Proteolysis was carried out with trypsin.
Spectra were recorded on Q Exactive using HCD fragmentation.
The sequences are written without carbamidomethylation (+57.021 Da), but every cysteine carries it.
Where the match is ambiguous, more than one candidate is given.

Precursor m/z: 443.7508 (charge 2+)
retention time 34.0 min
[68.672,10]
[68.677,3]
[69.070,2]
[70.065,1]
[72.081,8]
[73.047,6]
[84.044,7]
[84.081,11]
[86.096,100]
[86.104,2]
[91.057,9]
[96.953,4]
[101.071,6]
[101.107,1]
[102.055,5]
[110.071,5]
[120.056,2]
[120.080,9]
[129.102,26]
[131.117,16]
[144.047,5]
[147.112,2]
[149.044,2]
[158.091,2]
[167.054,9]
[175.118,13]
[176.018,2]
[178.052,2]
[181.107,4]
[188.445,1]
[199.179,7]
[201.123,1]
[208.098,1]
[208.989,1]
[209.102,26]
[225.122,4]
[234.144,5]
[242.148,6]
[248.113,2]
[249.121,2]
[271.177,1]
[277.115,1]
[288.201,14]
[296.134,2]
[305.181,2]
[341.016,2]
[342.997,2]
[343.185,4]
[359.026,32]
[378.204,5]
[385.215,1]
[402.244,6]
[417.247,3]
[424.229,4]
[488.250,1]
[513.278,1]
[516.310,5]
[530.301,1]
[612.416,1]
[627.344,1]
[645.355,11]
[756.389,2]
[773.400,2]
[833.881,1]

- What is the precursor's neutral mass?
  The neutral mass is 885.487 Da, from (m/z − 1.00728) × 2.

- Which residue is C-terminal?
  Arginine, R.

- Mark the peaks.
  - V immonium, 72.081
- E-H2O immonium, 84.044
- L/I immonium, 86.096
- Q immonium, 101.071
- E immonium, 102.055
- y1-NH3, 158.091
- y1, 175.118
- b2-NH3, 225.122
- b2, 242.148
- y2-NH3, 271.177
- y2, 288.201
- y6-H2O^2, 378.204
- y3, 417.247
- y4, 516.310
- y5-H2O, 627.344
- y5, 645.355
- y6-NH3, 756.389
- y6, 773.400

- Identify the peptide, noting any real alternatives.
  LQEVEIR (99%)